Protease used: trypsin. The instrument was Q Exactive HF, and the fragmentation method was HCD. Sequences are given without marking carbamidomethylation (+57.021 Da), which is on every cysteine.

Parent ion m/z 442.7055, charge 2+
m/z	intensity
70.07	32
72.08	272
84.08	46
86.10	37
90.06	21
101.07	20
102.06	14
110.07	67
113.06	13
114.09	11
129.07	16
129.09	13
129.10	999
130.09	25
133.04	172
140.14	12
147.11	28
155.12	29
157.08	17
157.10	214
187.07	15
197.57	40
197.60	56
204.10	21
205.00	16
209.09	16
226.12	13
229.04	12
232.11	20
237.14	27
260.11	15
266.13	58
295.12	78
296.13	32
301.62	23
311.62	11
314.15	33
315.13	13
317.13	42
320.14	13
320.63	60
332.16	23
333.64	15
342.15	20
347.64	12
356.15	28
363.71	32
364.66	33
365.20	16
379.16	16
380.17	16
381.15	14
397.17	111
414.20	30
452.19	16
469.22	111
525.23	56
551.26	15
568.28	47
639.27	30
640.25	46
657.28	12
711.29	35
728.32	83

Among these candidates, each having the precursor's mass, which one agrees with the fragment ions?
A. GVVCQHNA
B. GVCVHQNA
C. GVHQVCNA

B fits best.

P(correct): 0.99
Fragment matches: y(1) 90.06 | y(2) 204.10 | y(3) 332.16 | y(4) 469.22 | y(5) 568.28 | y(6) 728.32 | y(6)++ 364.66 | y(7)++ 414.20 | b(2) 157.10 | b(3) 317.13 | y(2)-NH3 187.07 | y(3)-H2O 314.15 | y(3)-NH3 315.13 | y(4)-NH3 452.19 | y(5)-NH3 551.26 | y(6)-NH3 711.29 | y(6)-NH3++ 356.15 | a(2) 129.10 | int(VC-CO) 232.11 | int(VH) 237.14 | int(VC) 260.11 | int(HQ) 266.13 | int(HQN) 380.17 | int(CVH) 397.17 | int(CVHQ) 525.23 | immonium V 72.08 | immonium Q 101.07 | immonium H 110.07 | immonium C(cam) 133.04